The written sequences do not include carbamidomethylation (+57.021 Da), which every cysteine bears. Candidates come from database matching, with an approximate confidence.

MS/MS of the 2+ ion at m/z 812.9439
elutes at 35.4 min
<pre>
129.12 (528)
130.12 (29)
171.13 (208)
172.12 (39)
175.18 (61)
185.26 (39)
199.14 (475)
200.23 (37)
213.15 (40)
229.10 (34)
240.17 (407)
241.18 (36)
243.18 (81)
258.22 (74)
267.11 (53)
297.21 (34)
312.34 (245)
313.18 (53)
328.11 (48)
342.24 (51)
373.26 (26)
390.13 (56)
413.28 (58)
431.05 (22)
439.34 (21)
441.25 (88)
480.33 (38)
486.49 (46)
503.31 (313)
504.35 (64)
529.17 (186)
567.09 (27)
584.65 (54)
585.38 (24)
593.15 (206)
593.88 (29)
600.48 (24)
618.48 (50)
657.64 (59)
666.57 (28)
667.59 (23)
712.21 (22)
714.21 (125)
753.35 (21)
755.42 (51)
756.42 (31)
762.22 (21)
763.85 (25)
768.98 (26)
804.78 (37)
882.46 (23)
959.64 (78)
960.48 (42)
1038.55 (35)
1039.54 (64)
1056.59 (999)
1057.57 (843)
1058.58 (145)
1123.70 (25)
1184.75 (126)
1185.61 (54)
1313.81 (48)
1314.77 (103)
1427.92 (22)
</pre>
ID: VVIEKPFGHDLGSAR
Estimated confidence: high, 99%
Mods: none
Formula: C73H117N21O21
Calculated monoisotopic mass: 1623.8733 Da
Error: -0.0 ppm
Bonds covered: 10 of 14
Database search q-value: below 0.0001
Taxon: Mycolicibacterium smegmatis
Neutral mass: 1623.873 Da
Residues whose order the peaks leave open: F7-G8, G12-A14
Assignments:
175.18  y1
390.13  y4
503.31  y5
618.48  y6
755.42  y7
959.64  y9
480.33  y9^2
1056.59  y10
529.17  y10^2
1184.75  y11
593.15  y11^2
1313.81  y12
714.21  y13^2
199.14  b2
312.34  b3
441.25  b4
666.57  b6
229.10  y2-NH3
373.26  y4-NH3
600.48  y6-H2O
1038.55  y10-H2O
1039.54  y10-NH3
171.13  a2
413.28  a4
504.35  y5+i
756.42  y7+i
960.48  y9+i
1057.57  y10+i
1185.61  y11+i

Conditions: Sample organism: Mycolicibacterium smegmatis. The sample: material: whole cells; medium: Middlebrook 7H9; time: mid-exponential phase (OD600 0.8); genotype: wild type. Digestion of the proteins employed trypsin. The mass spectrometer used for acquisition was Orbitrap Fusion. Low-resolution MS/MS; allow 0.5 m/z on fragment masses.